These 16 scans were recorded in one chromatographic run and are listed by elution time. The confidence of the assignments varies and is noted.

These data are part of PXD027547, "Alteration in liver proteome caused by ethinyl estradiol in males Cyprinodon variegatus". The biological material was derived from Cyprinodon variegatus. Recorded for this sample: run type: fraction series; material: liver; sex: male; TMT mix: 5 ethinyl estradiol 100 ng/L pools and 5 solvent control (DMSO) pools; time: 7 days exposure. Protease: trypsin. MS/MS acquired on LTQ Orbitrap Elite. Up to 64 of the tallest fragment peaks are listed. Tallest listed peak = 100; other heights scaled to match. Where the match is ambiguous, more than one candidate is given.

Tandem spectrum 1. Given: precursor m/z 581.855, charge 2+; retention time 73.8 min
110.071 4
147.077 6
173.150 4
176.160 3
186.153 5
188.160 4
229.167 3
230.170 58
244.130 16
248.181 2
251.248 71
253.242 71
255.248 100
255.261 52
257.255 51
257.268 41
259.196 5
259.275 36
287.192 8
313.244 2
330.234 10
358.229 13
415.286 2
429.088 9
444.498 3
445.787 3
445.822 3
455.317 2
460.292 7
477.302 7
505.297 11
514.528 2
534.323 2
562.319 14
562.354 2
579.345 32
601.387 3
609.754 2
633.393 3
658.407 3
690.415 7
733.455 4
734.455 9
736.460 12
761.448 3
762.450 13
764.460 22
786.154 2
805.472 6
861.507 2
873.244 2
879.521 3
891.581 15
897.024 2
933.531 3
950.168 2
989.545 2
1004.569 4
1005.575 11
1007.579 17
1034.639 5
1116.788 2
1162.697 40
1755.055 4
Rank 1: [+229.1629]-GAFGK[+229.1629]PQ (good)
Labelled peaks: 147.077 y1, 230.170 intact tag, 244.130 y2, 259.196 a1, 287.192 b1, 330.234 a2, 358.229 b2, 460.292 b5++, 477.302 a3, 505.297 b3, 534.323 a4, 562.319 b4, 601.387 y3, 658.407 y4, 805.472 y5, 1162.697 parent

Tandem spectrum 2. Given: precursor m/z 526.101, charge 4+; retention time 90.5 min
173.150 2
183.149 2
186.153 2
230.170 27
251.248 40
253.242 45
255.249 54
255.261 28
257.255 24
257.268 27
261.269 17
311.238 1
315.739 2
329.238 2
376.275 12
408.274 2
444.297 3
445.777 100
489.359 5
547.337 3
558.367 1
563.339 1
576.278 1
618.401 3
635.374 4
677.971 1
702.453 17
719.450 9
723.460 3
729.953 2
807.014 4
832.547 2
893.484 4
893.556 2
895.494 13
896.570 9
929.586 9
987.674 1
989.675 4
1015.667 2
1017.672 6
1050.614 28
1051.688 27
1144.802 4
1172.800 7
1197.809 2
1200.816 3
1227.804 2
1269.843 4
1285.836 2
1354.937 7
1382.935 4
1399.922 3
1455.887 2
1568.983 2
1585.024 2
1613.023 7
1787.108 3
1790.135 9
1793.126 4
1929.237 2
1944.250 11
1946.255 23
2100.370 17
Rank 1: [+229.1629]-K[+229.1629]DIK[+229.1629]PITEIK[+229.1629] (good)
Labelled peaks: 230.170 intact tag, 376.275 y1, 408.274 b3++, 489.359 y2, 618.401 y3, 702.453 b2, 719.450 y4, 807.014 b8++, 929.586 y6, 1144.802 a4, 1172.800 b4, 1269.843 b5, 1354.937 a6, 1382.935 b6, 1399.922 y8, 1585.024 a8, 1613.023 b8

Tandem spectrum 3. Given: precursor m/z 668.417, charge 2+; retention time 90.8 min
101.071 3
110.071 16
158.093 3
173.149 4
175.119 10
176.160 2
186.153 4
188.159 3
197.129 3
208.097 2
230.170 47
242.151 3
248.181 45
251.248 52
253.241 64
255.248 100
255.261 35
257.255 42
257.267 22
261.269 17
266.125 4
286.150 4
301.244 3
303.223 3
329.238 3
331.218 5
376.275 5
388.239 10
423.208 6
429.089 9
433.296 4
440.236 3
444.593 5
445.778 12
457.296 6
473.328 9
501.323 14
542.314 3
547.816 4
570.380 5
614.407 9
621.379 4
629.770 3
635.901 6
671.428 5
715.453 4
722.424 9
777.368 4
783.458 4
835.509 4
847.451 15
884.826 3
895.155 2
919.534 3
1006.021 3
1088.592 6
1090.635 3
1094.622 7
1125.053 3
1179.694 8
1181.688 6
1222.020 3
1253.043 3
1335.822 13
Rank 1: [+229.1629]-TGLLTSTGK[+229.1629] (good)
Labelled peaks: 230.170 intact tag, 303.223 a1, 331.218 b1, 376.275 y1, 388.239 b2, 433.296 y2, 473.328 a3, 501.323 b3, 614.407 b4, 621.379 y4, 715.453 b5, 722.424 y5, 835.509 y6, 1335.822 parent

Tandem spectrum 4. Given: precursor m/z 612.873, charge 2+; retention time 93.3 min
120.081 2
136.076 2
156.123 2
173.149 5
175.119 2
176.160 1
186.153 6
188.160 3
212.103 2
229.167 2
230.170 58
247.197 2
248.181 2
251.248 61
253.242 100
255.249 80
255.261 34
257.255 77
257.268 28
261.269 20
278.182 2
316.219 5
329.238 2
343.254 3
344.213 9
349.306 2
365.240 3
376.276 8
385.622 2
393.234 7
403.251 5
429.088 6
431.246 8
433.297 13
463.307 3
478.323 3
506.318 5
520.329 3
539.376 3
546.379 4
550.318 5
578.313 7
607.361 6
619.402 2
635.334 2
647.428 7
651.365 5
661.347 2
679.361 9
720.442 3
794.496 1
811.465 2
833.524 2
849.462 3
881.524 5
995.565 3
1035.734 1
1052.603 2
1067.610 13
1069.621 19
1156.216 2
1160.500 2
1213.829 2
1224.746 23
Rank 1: [+229.1629]-NSFTIGK[+229.1629] (good)
Labelled peaks: 120.081 imm F, 230.170 intact tag, 316.219 a1, 344.213 b1, 376.276 y1, 403.251 a2, 431.246 b2, 433.297 y2, 546.379 y3, 550.318 a3, 578.313 b3, 647.428 y4, 651.365 a4, 661.347 b4-H2O, 679.361 b4, 794.496 y5, 849.462 b6, 881.524 y6

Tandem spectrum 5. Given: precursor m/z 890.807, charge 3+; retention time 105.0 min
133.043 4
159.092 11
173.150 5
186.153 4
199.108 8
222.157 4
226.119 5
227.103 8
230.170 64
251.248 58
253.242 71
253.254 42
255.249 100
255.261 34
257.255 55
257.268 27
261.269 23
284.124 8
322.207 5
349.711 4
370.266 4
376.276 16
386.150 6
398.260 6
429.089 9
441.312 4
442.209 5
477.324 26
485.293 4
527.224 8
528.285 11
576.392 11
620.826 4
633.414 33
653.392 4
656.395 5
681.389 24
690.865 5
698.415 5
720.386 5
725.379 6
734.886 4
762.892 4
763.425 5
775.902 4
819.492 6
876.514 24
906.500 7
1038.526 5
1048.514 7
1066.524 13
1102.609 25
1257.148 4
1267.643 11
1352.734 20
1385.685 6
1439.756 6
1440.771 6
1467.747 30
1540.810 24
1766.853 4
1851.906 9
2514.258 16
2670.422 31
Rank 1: [+229.1629]-PASGRPQC[+57.0215]PSLSTPEGWGVTK[+229.1629] (firm)
Labelled peaks: 133.043 imm C(cam), 159.092 imm W, 230.170 intact tag, 284.124 internal PEG, 349.711 b5++, 370.266 a2, 376.276 y1, 386.150 internal PQC[+57.0215], 398.260 b2, 477.324 y2, 485.293 b3, 527.224 internal PEGWG, 576.392 y3, 633.414 y4, 681.389 b5-NH3, 690.865 b11++, 698.415 b5, 725.379 b12-H2O++, 775.902 b13-H2O++, 819.492 y5, 876.514 y6, 906.500 b7-NH3, 1066.524 b8-NH3, 1102.609 y8, 1267.643 b10, 1439.756 a12, 1440.771 a12 M+1, 1467.747 b12, 1851.906 b16, 2670.422 parent

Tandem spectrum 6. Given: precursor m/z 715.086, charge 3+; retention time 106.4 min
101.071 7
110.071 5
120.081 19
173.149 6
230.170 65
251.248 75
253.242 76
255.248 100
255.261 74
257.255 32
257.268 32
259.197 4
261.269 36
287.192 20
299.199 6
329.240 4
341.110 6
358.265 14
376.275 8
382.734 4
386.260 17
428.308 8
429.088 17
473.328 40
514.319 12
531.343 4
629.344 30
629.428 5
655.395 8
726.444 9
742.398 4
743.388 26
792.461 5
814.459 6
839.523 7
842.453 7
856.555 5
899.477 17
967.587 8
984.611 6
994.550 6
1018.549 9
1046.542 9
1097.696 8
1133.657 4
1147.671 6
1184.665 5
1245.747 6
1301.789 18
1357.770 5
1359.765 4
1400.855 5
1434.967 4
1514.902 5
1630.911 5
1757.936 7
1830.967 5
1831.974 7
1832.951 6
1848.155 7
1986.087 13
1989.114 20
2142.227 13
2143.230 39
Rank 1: [+229.1629]-GVQN[+0.9840]NVGFIQLNRPK[+229.1629] (firm)
Labelled peaks: 101.071 imm Q, 120.081 imm F, 230.170 intact tag, 259.197 a1, 287.192 b1, 358.265 a2, 376.275 y1, 386.260 b2, 473.328 y2, 514.319 b3, 629.344 b4, 629.428 y3, 726.444 y4-NH3, 743.388 b5, 814.459 a6, 839.523 y5-NH3, 842.453 b6, 856.555 y5, 899.477 b7, 967.587 y6-NH3, 984.611 y6, 1018.549 a8, 1046.542 b8, 1097.696 y7, 1301.789 y9, 1400.855 y10, 1514.902 y11, 2143.230 parent

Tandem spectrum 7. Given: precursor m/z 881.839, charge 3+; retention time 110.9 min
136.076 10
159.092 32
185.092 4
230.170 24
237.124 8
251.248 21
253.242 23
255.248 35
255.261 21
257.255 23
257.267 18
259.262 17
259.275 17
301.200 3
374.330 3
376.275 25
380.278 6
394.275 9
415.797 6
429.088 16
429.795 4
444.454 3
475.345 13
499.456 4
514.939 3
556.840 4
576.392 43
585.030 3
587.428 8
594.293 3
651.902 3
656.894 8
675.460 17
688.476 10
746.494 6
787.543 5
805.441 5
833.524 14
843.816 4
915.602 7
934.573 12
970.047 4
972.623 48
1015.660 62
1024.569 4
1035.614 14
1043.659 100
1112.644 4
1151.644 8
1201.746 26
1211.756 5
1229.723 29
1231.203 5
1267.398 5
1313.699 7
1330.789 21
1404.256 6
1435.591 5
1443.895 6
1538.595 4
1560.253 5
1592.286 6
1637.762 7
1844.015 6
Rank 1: [+229.1629]-K[+229.1629]TVAGGAWTYN[+0.9840]TTSAVTVK[+229.1629] (good)
Labelled peaks: 136.076 imm Y, 159.092 imm W, 230.170 intact tag, 376.275 y1, 394.275 b3++, 429.795 b4++, 475.345 y2, 576.392 y3, 587.428 b1, 656.894 b9-H2O++, 675.460 y4, 688.476 b2, 746.494 y5, 787.543 b3, 833.524 y6, 915.602 b5, 934.573 y7, 972.623 b6, 1015.660 a7, 1035.614 y8, 1043.659 b7, 1330.789 b9

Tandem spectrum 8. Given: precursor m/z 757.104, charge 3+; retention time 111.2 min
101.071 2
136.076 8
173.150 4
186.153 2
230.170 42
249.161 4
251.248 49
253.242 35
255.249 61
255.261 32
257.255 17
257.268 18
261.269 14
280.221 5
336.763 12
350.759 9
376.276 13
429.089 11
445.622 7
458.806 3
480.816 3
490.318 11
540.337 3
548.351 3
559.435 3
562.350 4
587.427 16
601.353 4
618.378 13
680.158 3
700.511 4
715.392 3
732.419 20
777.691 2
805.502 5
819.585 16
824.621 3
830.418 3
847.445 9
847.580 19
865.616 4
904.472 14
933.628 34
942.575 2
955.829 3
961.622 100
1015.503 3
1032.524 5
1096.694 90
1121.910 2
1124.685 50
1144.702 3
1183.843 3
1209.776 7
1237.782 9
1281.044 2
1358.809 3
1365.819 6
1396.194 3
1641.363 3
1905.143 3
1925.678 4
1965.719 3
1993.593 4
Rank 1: [+229.1629]-K[+229.1629]LFNYIQGN[+0.9840]NQNK[+229.1629] (firm)
Labelled peaks: 101.071 imm Q, 136.076 imm Y, 230.170 intact tag, 350.759 b2++, 376.276 y1, 490.318 y2, 559.435 a1, 587.427 b1, 601.353 y3-NH3, 618.378 y3, 700.511 b2, 715.392 y4-NH3, 732.419 y4, 819.585 a3, 830.418 y5-NH3, 847.445 y5, 847.580 b3, 904.472 y6, 933.628 a4, 961.622 b4, 1015.503 y7-NH3, 1032.524 y7, 1096.694 a5, 1124.685 b5, 1365.819 b7

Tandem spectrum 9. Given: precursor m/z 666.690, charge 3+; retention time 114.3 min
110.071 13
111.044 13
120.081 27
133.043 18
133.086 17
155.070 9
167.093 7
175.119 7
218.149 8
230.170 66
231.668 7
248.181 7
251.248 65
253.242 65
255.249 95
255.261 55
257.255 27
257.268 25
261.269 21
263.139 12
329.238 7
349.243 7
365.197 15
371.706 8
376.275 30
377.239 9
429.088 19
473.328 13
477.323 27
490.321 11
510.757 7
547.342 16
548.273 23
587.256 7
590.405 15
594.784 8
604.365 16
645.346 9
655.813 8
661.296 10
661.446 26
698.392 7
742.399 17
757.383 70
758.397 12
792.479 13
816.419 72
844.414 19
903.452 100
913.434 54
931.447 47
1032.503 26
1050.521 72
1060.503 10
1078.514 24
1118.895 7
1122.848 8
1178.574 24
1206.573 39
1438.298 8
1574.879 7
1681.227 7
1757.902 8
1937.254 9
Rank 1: [+229.1629]-DFAH[+57.0215]SSFQMALTK[+229.1629] (fair)
Labelled peaks: 110.071 imm H, 120.081 imm F, 230.170 intact tag, 376.275 y1, 477.323 y2, 590.405 y3, 594.784 b8-H2O++, 661.446 y4, 757.383 b4, 792.479 y5, 816.419 a5, 844.414 b5, 903.452 a6, 913.434 b6-H2O, 931.447 b6, 1050.521 a7, 1060.503 b7-H2O, 1078.514 b7, 1178.574 a8, 1206.573 b8

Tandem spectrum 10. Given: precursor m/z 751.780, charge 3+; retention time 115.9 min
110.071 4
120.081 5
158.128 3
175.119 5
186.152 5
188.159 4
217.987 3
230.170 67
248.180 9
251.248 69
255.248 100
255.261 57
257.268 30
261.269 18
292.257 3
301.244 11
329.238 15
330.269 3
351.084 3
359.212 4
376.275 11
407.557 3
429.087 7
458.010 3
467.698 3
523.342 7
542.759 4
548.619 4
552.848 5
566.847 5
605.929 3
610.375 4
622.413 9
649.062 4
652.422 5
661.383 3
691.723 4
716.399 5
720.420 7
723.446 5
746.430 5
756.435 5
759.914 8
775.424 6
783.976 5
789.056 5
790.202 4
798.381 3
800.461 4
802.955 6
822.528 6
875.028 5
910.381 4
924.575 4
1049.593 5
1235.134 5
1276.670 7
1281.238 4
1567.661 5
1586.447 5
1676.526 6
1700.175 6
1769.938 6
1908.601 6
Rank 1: [+229.1629]-VFQGNK[+229.1629]PSN[+0.9840]SIVFK[+229.1629] (fair)
Labelled peaks: 120.081 imm F, 230.170 intact tag, 301.244 a1, 329.238 b1, 376.275 y1, 523.342 y2, 566.847 b6++, 622.413 y3, 661.383 b4, 716.399 b9++, 759.914 b10++, 775.424 b5, 822.528 y5

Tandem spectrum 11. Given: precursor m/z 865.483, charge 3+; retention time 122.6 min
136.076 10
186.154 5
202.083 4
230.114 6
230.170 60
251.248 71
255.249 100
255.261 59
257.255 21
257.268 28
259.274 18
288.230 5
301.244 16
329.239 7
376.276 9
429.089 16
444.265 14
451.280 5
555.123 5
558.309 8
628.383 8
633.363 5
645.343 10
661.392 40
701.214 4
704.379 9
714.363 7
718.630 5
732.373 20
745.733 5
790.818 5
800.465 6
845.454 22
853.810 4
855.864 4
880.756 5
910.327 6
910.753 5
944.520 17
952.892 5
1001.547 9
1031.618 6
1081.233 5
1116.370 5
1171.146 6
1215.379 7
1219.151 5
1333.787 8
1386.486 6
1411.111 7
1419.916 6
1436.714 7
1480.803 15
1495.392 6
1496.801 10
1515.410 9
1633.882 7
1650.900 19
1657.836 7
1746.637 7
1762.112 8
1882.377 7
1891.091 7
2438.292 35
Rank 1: [+229.1629]-VN[+0.9840]NSSLVGIGYTQTLRPGMK[+229.1629] (firm)
Labelled peaks: 136.076 imm Y, 230.170 intact tag, 301.244 a1, 329.239 b1, 376.276 y1, 444.265 b2, 558.309 b3, 645.343 b4, 661.392 y4, 704.379 a5, 714.363 b5-H2O, 732.373 b5, 800.465 y5-NH3, 845.454 b6, 944.520 b7, 1001.547 b8, 1031.618 y7, 1480.803 y11, 1633.882 y13-NH3

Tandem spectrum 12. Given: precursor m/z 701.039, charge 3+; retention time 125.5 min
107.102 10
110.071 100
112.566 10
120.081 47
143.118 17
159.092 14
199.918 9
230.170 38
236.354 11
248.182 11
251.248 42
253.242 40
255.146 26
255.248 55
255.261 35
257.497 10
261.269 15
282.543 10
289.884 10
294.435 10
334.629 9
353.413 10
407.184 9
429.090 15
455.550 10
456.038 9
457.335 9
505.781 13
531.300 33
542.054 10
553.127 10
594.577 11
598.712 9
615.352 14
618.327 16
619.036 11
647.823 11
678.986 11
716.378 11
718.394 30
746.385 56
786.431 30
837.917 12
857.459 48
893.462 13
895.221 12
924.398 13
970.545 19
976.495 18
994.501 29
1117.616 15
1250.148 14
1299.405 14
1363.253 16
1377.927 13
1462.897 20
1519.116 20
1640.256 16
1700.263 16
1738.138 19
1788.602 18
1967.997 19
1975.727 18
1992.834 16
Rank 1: [+229.1629]-SVDSQFTHLAWINTPR (firm)
Labelled peaks: 110.071 imm H, 120.081 imm F, 159.092 imm W, 230.170 intact tag, 255.146 y2-NH3, 531.300 b3, 618.327 b4, 718.394 a5, 746.385 b5, 786.431 y6, 857.459 y7, 893.462 b6, 970.545 y8, 976.495 b7-H2O, 994.501 b7

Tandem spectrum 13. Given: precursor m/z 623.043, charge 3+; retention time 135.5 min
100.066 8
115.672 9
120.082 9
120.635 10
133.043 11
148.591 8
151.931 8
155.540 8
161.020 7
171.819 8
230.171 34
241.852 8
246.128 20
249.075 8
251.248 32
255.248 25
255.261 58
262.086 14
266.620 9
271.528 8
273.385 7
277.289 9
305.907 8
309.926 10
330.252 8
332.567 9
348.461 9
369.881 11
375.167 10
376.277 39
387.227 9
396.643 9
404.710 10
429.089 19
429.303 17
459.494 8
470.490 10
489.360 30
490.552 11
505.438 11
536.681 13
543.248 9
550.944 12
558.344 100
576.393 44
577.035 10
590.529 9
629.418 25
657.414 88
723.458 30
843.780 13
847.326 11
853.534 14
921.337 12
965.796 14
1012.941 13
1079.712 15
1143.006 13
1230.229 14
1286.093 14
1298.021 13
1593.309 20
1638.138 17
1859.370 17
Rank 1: K[+229.1629]AEVITC[+57.0215]LFSLK[+229.1629] (good)
Labelled peaks: 120.082 imm F, 133.043 imm C(cam), 230.171 intact tag, 375.167 internal ITC[+57.0215], 376.277 y1, 429.303 b2, 489.360 y2, 558.344 b3, 576.393 y3, 629.418 a4, 657.414 b4, 723.458 y4, 853.534 b6-H2O

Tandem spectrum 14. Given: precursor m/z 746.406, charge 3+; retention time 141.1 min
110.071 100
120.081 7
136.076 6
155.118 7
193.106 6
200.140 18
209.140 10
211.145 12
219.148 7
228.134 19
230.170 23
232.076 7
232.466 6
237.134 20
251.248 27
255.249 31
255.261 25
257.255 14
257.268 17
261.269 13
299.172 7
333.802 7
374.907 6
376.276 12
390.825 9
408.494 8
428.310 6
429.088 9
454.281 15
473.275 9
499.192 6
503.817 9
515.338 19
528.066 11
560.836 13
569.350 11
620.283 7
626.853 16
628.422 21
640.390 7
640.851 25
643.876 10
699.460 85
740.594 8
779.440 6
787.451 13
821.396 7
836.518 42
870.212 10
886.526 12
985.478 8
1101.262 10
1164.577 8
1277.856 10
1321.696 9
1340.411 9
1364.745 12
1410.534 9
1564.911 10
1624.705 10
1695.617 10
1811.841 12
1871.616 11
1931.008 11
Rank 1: [+229.1629]-AITIAHAVNC[+57.0215]PLYVVHVM (fair)
Labelled peaks: 110.071 imm H, 136.076 imm Y, 230.170 intact tag, 454.281 b7++, 473.275 internal PLYV, 503.817 b8++, 515.338 b3, 560.836 b9++, 628.422 b4, 640.851 b10++, 699.460 b5, 836.518 b6

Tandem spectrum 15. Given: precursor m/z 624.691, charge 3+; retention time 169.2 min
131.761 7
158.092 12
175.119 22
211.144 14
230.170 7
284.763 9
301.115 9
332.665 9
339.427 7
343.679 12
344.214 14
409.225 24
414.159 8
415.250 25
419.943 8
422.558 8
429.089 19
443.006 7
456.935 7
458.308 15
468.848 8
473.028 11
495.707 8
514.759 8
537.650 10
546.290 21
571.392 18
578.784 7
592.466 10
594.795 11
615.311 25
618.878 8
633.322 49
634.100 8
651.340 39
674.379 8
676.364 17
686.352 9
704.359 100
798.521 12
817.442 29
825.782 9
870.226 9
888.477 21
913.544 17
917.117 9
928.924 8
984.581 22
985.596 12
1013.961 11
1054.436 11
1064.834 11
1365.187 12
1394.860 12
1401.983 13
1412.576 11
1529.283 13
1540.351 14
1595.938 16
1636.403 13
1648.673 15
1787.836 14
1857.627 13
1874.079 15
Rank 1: [+229.1629]-NAMSALAAN[+0.9840]NLLLGLR (good)
Labelled peaks: 158.092 y1-NH3, 175.119 y1, 230.170 intact tag, 301.115 internal AN[+0.9840]N, 344.214 b1, 415.250 b2, 458.308 y4, 546.290 b3, 571.392 y5, 615.311 b4-H2O, 633.322 b4, 676.364 a5, 686.352 b5-H2O, 704.359 b5, 798.521 y7, 817.442 b6, 888.477 b7, 913.544 y8, 984.581 y9

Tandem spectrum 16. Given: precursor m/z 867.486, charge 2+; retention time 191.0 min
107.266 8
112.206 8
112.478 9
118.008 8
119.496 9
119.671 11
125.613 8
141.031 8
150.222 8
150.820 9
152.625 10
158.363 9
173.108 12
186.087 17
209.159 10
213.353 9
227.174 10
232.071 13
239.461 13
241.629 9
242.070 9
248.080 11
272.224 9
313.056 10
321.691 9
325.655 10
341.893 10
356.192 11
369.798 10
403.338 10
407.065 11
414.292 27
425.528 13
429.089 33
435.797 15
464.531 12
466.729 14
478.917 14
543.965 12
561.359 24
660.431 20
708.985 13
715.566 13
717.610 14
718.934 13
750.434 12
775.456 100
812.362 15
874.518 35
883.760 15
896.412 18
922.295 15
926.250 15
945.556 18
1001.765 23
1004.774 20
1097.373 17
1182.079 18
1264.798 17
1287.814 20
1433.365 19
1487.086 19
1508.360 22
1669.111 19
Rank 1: [+229.1629]-LAFVDVATGSLGQGLG (fair)
Labelled peaks: 356.192 y4-H2O, 414.292 b2, 561.359 b3, 660.431 b4, 775.456 b5, 874.518 b6, 945.556 b7